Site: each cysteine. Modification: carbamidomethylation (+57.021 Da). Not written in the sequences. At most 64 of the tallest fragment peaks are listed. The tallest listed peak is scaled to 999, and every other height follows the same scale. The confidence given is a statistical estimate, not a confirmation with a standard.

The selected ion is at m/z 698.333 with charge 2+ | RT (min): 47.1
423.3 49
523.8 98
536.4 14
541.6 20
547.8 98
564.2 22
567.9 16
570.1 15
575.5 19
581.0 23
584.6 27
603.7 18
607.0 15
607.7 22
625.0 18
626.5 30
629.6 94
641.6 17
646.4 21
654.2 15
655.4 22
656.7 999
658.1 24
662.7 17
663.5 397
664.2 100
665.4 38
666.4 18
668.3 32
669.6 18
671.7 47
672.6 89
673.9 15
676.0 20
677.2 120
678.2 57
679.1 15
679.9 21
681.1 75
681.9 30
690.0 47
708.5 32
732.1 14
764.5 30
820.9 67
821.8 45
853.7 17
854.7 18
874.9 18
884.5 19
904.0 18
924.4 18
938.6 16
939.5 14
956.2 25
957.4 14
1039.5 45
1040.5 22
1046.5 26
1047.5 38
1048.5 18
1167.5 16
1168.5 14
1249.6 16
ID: NNQDCVEIYIK (confidence 0.90)
Modified residues: only the fixed ones
Elemental formula: C59H94N16O21S
Intensity explained: 4%
Cleavages seen: 3 of 10
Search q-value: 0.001
Residues whose order the peaks leave open: N1-Q3, D4-C5, V6-I8, Y9-K11
Peak assignments:
| m/z | ion |
|---|---|
| 423.3 | y3 |
| 764.5 | y6 |
| 1039.5 | y8 |
| 1040.5 | y8 iso1 |

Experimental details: The digesting enzyme was trypsin. Precursor fragmentation: CID. Low-resolution MS/MS; allow 0.5 m/z on fragment masses.